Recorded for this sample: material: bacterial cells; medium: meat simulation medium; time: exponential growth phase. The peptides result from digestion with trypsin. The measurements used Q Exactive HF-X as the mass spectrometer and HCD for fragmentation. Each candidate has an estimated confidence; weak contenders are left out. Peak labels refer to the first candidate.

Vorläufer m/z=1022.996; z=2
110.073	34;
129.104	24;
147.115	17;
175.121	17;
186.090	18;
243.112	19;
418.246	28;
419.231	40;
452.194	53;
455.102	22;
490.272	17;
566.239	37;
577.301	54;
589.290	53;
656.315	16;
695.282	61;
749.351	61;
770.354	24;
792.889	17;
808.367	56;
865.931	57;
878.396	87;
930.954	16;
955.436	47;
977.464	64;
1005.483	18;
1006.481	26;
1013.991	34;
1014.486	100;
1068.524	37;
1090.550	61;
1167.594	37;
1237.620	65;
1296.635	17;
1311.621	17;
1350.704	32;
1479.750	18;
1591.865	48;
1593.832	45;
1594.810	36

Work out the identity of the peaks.
| m/z | ion |
|---|---|
| 1014.49 | precursor-NH3 2+ |
| 878.40 | y10 |
| 1237.62 | y13 |
| 977.46 | y11 |
| 695.28 | b6 |
| 749.35 | y9 |
| 1090.55 | y12 |
| 865.93 | y17 2+ |
| 808.37 | b7 |
| 577.30 | y7 |
| 452.19 | b4 |
| 955.44 | b8 |
| 419.23 | y5 |
| 566.24 | b5 |
| 1167.59 | b10 |
| 1068.52 | b9 |
| 110.07 | immonium H |
| 1013.99 | precursor-H2O 2+ |
| 1350.70 | y14 |
| 129.10 | y1-H2O |
| 1479.75 | y15 |
| 186.09 | b2 |
| 490.27 | y6 |
| 147.12 | y1 |
| 1296.64 | b11 |

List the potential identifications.
NAEHNELFLVEGDSAGGSAK
Estimated probability: 99%